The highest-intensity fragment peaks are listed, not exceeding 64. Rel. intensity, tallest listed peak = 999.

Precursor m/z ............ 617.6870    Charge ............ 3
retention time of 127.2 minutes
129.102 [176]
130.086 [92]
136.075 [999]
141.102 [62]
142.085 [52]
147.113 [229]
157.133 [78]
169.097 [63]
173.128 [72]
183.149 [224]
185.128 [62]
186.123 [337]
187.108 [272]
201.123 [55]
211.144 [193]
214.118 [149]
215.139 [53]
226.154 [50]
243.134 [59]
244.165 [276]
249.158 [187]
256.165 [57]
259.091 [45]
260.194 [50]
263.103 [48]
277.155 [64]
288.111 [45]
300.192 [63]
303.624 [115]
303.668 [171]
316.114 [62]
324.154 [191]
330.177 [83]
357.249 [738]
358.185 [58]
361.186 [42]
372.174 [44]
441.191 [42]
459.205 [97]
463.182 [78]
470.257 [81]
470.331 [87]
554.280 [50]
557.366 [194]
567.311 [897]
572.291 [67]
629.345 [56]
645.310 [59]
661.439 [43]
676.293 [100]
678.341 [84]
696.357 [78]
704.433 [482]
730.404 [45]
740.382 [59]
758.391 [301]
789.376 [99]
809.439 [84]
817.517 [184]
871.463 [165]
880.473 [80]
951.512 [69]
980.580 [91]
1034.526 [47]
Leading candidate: IK[Carboxymethyl]SLEEIYLFSLPIK, probability 75%
Labelled peaks: y1 = 147.11, y2 = 260.19, y3 = 357.25, y4 = 470.33, y5 = 557.37, y6 = 704.43, y7 = 817.52, y8 = 980.58, b2 = 300.19, b5 = 629.35, b6 = 758.39, b7 = 871.46, b8 = 1034.53, y1-H2O = 129.10, y1-NH3 = 130.09, b2-NH3++ = 142.09, b6-H2O = 740.38, internal-SL-CO = 173.13, internal-LP-CO = 183.15, internal-SL = 201.12, internal-LP = 211.14, internal-LE-CO = 215.14, internal-LE = 243.13, internal-IY-CO = 249.16, internal-EE = 259.09, internal-IY = 277.16, internal-LEE = 372.17, internal-SLEE = 459.21, imm(Y) = 136.08

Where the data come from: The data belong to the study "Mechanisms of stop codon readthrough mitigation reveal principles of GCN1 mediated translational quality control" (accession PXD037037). Species listed for the study: Caenorhabditis elegans and Homo sapiens. Protease for the digest: trypsin. The instrument in this experiment was Q Exactive HF; ions were fragmented by HCD.